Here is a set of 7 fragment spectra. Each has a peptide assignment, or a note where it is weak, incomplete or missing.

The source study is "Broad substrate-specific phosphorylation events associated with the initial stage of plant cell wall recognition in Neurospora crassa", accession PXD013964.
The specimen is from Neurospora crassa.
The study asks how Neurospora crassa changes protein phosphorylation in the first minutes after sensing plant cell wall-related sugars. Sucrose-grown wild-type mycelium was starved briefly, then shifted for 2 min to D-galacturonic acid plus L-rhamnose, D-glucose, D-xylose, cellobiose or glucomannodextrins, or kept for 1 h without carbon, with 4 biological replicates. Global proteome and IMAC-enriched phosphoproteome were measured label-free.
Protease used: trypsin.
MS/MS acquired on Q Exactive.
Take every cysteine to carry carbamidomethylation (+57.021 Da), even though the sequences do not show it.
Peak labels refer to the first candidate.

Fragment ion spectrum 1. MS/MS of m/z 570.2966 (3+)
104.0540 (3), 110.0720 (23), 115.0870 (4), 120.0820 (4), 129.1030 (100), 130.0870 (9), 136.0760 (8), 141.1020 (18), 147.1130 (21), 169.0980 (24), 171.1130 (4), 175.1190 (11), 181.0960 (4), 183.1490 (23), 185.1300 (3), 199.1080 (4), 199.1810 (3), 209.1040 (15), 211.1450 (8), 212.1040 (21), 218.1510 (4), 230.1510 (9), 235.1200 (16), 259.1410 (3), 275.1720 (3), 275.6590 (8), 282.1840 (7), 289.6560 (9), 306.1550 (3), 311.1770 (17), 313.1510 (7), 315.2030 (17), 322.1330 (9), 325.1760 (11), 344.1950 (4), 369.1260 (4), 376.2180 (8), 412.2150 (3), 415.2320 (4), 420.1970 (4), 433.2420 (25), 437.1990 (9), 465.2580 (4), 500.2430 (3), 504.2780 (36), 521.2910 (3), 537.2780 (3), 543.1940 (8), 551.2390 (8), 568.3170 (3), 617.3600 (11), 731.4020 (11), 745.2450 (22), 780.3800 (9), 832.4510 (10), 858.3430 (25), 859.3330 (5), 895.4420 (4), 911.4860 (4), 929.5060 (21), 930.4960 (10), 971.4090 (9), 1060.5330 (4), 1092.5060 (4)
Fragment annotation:
y(1)+ +K: 147.1130
y(2)+ +A: 218.1510
y(3)+ +G: 275.1720
y(4)+ +T: 376.2180
y(5)+ +G: 433.2420
y(6)+ +A: 504.2780
y(7)+ +L: 617.3600
y(8)+ +N: 731.4020
y(9)+ +T: 832.4510
y(10)+ +P: 929.5060
y(10)++: 465.2580
y(11)+ +M: 1060.5330
b(2)+ +TK: 230.1510
b(3)+ +N: 344.1950
b(5)++ +PH: 289.6560
b(6)++ +A: 325.1760
b(7)+ +M: 780.3800
b(10)+ +PTN: 1092.5060
y(1)-H2O+: 129.1030
y(1)-NH3+: 130.0870
y(5)-H2O+: 415.2320
y(10)-H2O+: 911.4860
int. PHA: 306.1550
int. PTN: 313.1510
int. NPHA: 420.1970
int. PHAM: 437.1990
Imm-M: 104.0540
Imm-H: 110.0720
Interpretation: TKNPHAMPTNLAGTGAK
Assignment confidence: 99%
Alternative assignments: n/a
PTMs: none
Bonds covered: 14 of 16
Measured neutral mass: 1707.868 Da

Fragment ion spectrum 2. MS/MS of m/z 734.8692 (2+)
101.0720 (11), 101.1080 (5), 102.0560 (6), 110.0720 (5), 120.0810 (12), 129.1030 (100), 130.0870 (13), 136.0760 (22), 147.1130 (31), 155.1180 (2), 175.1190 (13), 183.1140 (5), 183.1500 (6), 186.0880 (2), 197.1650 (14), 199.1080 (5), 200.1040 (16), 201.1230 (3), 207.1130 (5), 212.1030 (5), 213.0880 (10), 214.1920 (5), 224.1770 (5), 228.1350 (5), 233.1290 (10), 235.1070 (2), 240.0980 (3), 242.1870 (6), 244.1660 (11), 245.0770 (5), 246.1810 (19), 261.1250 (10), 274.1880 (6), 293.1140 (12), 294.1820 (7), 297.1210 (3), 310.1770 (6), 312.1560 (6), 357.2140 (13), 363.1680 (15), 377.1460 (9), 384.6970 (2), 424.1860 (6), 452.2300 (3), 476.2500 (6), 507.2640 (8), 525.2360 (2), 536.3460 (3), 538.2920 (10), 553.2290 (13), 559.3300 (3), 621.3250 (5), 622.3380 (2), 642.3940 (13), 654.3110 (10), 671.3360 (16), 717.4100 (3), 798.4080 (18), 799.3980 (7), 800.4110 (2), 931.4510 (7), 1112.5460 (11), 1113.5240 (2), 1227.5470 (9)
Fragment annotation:
y(1)+ +K: 147.1130
y(2)+ +V: 246.1810
y(4)+ +YE: 538.2920
y(6)+ +PY: 798.4080
y(10)+: 1227.5470
b(2)+ +KI: 242.1870
b(3)+ +D: 357.2140
b(6)+ +EAN: 671.3360
b(7)++ +P: 384.6970
b(8)+ +Y: 931.4510
y(1)-H2O+: 129.1030
y(1)-NH3+: 130.0870
b(2)-H2O+: 224.1770
b(6)-NH3+: 654.3110
a(1)+: 101.1080
a(2)+: 214.1920
int. PYY: 424.1860
int. PYYE: 553.2290
Imm-E: 102.0560
Imm-Y: 136.0760
Interpretation: KIDEANPYYEVK
Assignment confidence: 99%
Alternative assignments: n/a
PTMs: none
Bonds covered: 7 of 11
Measured neutral mass: 1467.724 Da

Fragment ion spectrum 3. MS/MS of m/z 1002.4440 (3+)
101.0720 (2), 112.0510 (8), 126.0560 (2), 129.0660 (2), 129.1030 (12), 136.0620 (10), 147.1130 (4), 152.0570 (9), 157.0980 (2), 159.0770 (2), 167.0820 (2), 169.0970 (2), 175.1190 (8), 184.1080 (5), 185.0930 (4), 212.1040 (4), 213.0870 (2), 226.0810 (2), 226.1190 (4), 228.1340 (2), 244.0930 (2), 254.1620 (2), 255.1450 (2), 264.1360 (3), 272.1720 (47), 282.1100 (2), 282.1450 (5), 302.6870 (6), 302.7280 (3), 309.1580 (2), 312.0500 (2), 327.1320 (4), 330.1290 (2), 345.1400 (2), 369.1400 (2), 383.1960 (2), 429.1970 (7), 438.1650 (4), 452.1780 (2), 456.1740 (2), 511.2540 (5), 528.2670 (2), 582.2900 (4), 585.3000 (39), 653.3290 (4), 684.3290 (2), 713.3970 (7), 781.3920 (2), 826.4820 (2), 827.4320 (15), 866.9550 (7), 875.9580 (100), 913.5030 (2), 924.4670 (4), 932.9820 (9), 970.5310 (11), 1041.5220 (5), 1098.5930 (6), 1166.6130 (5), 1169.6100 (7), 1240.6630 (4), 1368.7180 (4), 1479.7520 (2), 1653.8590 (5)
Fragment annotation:
y(1)+ +R: 175.1190
y(2)+ +P: 272.1720
y(5)+ +PSE: 585.3000
y(6)+ +K: 713.3970
y(7)+ +L: 826.4820
y(8)+ +S: 913.5030
y(9)+ +G: 970.5310
y(10)+ +Q: 1098.5930
y(12)+ +AA: 1240.6630
y(14)+ +GA: 1368.7180
y(17)+ +PST: 1653.8590
y(17)++: 827.4320
y(18)++ +P: 875.9580
y(19)++ +N: 932.9820
y(2)-H2O+: 254.1620
y(2)-NH3+: 255.1450
y(18)-H2O++: 866.9550
y(19)-NH3++: 924.4670
b(3)-H3PO4+: 244.0930
b(4)-H3PO4+: 345.1400
int. GA: 129.0660
int. PS-CO: 157.0980
int. TG: 159.0770
int. PS-H2O: 167.0820
int. NP-CO: 184.1080
int. PS: 185.0930
int. NP: 212.1040
int. IN: 228.1340
int. PPS-H2O: 264.1360
int. PPS: 282.1450
int. NPP: 309.1580
int. PPST: 383.1960
int. PPSTGA: 511.2540
Imm-Q: 101.0720
Interpretation: S[+79.9663]SSTESS[+79.9663]TTINPPSTGAAAQGSLKPSEPR
Assignment confidence: 5%
Alternative assignments: S[+79.9663]SSTES[+79.9663]STTINPPSTGAAAQGSLKPSEPR (confidence 5%); SSSTES[+79.9663]S[+79.9663]TTINPPSTGAAAQGSLKPSEPR (confidence 5%); SS[+79.9663]STES[+79.9663]STTINPPSTGAAAQGSLKPSEPR (confidence 5%)
These differ only in where the modification sits.
Measured neutral mass: 3004.310 Da

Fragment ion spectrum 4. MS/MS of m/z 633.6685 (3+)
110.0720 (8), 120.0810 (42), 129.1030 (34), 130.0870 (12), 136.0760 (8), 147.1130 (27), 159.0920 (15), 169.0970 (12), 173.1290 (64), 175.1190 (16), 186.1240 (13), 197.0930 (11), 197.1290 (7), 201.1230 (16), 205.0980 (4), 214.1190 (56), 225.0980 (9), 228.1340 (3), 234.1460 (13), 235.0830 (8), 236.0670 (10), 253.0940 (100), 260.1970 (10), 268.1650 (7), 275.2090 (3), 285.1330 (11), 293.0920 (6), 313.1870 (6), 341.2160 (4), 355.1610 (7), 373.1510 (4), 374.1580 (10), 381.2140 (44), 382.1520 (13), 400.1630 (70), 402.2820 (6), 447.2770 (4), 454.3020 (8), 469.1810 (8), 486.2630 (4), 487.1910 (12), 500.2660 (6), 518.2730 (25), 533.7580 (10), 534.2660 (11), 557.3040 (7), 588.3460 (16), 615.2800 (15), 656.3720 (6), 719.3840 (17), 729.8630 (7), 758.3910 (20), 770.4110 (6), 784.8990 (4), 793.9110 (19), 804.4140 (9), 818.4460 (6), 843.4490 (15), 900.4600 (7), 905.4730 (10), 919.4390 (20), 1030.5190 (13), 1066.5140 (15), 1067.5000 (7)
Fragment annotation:
y(1)+ +K: 147.1130
y(3)+ +RV: 402.2820
y(5)+ +AD: 588.3460
y(7)+ +TD: 804.4140
y(9)+ +PE: 1030.5190
y(13)++: 758.3910
y(14)++ +A: 793.9110
y(15)++ +V: 843.4490
y(16)++ +N: 900.4600
b(2)+ +VN: 214.1190
b(3)+ +V: 313.1870
y(1)-H2O+: 129.1030
y(1)-NH3+: 130.0870
y(14)-H2O++: 784.8990
b(2)-NH3+: 197.0930
a(2)+: 186.1240
Interpretation: VNVATLRDPETDADRVK
Assignment confidence: 99%
Alternative assignments: n/a
PTMs: none
Bonds covered: 9 of 16
Measured neutral mass: 1897.984 Da

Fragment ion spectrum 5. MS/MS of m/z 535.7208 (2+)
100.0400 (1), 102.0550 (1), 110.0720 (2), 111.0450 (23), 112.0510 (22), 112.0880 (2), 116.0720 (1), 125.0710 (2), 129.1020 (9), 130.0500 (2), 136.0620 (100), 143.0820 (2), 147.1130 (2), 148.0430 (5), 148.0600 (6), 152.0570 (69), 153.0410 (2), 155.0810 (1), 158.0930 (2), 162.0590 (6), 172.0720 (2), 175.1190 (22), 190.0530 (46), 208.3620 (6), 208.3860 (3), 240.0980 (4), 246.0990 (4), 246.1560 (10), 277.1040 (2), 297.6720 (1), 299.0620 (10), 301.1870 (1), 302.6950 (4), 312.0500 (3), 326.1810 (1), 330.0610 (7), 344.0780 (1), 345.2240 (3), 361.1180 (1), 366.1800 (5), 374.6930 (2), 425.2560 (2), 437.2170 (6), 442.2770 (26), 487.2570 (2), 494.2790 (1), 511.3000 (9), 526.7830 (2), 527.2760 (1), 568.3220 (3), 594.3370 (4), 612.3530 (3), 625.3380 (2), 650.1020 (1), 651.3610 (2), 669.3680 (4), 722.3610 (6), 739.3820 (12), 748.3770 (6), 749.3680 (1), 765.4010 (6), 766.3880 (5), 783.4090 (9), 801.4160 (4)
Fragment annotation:
y(1)+ +R: 175.1190
y(2)+ +A: 246.1560
y(3)+ +V: 345.2240
y(4)+ +P: 442.2770
b(1)+ +[+42.0106]-M[+15.9949]: 190.0530
b(3)+ +NG: 361.1180
y(1)-NH3+: 158.0930
y(5)-H3PO4+: 511.3000
y(7)-H3PO4+: 669.3680
y(8)-H3PO4+: 783.4090
b(2)-CH4SO+: 240.0980
a(1)+: 162.0590
Imm-R-NH3: 112.0880
Interpretation: [+42.0106]-M[+15.9949]NGTS[+79.9663]PVAR
Assignment confidence: 90%
Alternative assignments: [+42.0106]-M[+15.9949]NGT[+79.9663]SPVAR (confidence 5%)
These differ only in where the modification sits.
PTMs: acetylation on the N-terminus, oxidation on M1 and phosphorylation on S5
Bonds covered: 6 of 8
Measured neutral mass: 1069.427 Da

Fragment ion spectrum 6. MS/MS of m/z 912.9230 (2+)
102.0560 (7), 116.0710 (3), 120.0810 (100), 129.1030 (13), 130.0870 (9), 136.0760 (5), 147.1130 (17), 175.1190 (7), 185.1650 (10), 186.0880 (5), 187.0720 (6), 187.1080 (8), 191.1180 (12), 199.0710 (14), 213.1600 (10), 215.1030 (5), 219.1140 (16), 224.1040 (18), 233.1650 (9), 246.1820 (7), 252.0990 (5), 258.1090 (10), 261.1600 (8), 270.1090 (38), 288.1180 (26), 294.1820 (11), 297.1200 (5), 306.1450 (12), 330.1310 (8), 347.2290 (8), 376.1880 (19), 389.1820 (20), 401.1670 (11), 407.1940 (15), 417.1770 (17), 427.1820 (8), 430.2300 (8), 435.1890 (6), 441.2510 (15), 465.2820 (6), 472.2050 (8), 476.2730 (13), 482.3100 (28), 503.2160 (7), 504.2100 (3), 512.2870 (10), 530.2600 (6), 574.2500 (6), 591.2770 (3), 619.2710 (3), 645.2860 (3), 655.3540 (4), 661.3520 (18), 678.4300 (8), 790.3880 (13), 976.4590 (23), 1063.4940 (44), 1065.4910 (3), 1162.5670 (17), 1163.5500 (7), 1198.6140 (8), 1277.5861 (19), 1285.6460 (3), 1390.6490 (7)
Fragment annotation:
y(1)+ +K: 147.1130
y(2)+ +V: 246.1820
y(3)+ +T: 347.2290
y(4)+ +E: 476.2730
y(6)+ +GQ: 661.3520
y(7)+ +E: 790.3880
y(9)+ +GE: 976.4590
y(10)+ +S: 1063.4940
y(11)+ +V: 1162.5670
y(12)+ +D: 1277.5861
b(3)+ +ESA: 288.1180
b(4)+ +F: 435.1890
y(1)-H2O+: 129.1030
y(1)-NH3+: 130.0870
b(2)-H2O+: 199.0710
b(3)-H2O+: 270.1090
b(4)-H2O+: 417.1770
b(5)-H2O+: 530.2600
b(6)-H2O+: 645.2860
a(1)+: 102.0560
a(4)+: 407.1940
int. GQ: 186.0880
int. GE: 187.0720
int. VS: 187.1080
int. AF-CO: 191.1180
int. DV: 215.1030
int. AF: 219.1140
int. FL-CO: 233.1650
int. QE: 258.1090
int. FL: 261.1600
int. SAF: 306.1450
int. FLD: 376.1880
Imm-F: 120.0810
Interpretation: ESAFLDVSGEEGQETVK
Assignment confidence: 90%
Alternative assignments: n/a
PTMs: none
Bonds covered: 12 of 16
Measured neutral mass: 1823.831 Da

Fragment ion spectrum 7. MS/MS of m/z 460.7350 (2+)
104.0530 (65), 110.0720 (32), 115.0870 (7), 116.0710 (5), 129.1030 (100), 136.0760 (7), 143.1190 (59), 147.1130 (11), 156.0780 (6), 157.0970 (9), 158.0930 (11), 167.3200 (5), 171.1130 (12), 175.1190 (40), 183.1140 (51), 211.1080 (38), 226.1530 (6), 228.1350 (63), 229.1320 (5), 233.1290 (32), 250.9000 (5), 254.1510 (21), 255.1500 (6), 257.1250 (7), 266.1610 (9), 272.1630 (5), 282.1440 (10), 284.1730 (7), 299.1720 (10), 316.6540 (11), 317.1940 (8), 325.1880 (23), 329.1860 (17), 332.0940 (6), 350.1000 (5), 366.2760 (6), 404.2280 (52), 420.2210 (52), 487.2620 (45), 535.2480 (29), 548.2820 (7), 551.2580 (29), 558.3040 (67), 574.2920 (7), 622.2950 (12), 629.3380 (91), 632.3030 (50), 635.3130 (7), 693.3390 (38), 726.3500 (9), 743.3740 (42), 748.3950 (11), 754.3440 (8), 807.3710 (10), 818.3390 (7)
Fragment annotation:
y(1)+ +R: 175.1190
y(3)+ +AA: 317.1940
y(4)+ +S: 404.2280
y(5)+ +M[+15.9949]: 551.2580
y(6)+ +A: 622.2950
y(7)+ +A: 693.3390
y(8)+ +N: 807.3710
b(2)+ +LN: 228.1350
b(3)+ +A: 299.1720
y(1)-NH3+: 158.0930
y(2)-NH3+: 229.1320
y(5)-CH4SO+: 487.2620
y(6)-CH4SO+: 558.3040
y(7)-CH4SO+: 629.3380
b(2)-NH3+: 211.1080
b(3)-NH3+: 282.1440
int. NAA: 257.1250
Imm-M: 104.0530
Interpretation: LNAAM[+15.9949]SAAR
Assignment confidence: 99%
Alternative assignments: n/a
PTMs: oxidation on M5
Bonds covered: 7 of 8
Measured neutral mass: 919.455 Da